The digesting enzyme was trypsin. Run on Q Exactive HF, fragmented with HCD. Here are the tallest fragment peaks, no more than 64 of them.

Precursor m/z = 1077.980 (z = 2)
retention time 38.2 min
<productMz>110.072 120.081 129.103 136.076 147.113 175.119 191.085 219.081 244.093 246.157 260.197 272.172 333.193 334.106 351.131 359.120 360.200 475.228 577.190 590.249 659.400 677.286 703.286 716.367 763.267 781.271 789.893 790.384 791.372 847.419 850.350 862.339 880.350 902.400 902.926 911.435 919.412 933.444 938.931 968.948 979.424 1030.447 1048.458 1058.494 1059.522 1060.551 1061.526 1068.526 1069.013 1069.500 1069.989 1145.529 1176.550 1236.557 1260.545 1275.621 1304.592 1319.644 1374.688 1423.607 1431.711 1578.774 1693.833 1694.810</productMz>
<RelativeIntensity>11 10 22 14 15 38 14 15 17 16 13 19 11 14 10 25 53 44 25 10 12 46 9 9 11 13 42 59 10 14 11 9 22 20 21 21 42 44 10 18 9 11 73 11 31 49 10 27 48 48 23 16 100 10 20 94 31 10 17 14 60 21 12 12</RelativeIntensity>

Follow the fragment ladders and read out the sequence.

With a charge of 2+, the precursor at m/z 1077.980 amounts to 2153.945 Da as a neutral molecule.

Stepping through the y ions from the C-terminus, beginning from water plus a proton (19.018):
y1 175.119: +156.101 = R
y2 246.157: +71.038 = A
y3 360.200: +114.043 = N
y4 475.228: +115.028 = D
y5 590.249: +115.021 = D
y6 677.286: +87.037 = S
y8 919.412: +242.126 = tentatively E + L/I, or K + N, order unknown
y9 1048.458: +129.046 = E
y10 1176.550: +128.092 = K
y11 1275.621: +99.071 = V
y12 1374.688: +99.067 = V
y13 1431.711: +57.023 = G
y14 1578.774: +147.063 = F
From the final y ion to the whole peptide (MH+): 576.18 = a gap that this step does not resolve

Reading the b ions from the N-terminus, with a proton (1.007) as the start:
b2 219.081: +218.074 = tentatively A + M(+15.99), or M + S, order unknown
b3 334.106: +115.025 = D
b5 577.190: +243.084 = tentatively D + Q, or E + N, or G + W, order unknown
b(n) 880.350: +303.160 = tentatively F + R, order unknown
b(n) 979.424: +99.074 = V
b(n) 1236.557: +257.133 = tentatively A + W, or E + K, or R + T, order unknown

The steps fix <218.074>D<243.084>FGVVKE<242.126>SDDNAR, where a mass stands for residues that they leave open.

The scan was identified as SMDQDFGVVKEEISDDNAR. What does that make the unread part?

The gap of 218.074 is SM, calculated 218.073.
The gap of 243.084 is QD, calculated 243.086.
The gap of 242.126 is EI, calculated 242.127.
Its calculated mass is 2153.954 Da, and the precursor gives 2153.945.

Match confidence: fairly high
Peaks accounted for: 175.119 (y1) | 246.157 (y2) | 360.200 (y3) | 475.228 (y4) | 590.249 (y5) | 677.286 (y6) | 919.412 (y8) | 1048.458 (y9) | 1176.550 (y10) | 1275.621 (y11) | 1374.688 (y12) | 1431.711 (y13) | 716.367 (y13++) | 1578.774 (y14) | 789.893 (y14++) | 911.435 (y16++) | 968.948 (y17++) | 219.081 (b2) | 334.106 (b3) | 577.190 (b5) | 880.350 (b8) | 979.424 (b9) | 1236.557 (b11) | 1030.447 (y9-H2O) | 902.926 (y16-NH3++) | 763.267 (b7-H2O) | 862.339 (b8-H2O) | 191.085 (a2) | 244.093 (int(DQ)) | 359.120 (int(DQD)) | 120.081 (F immonium)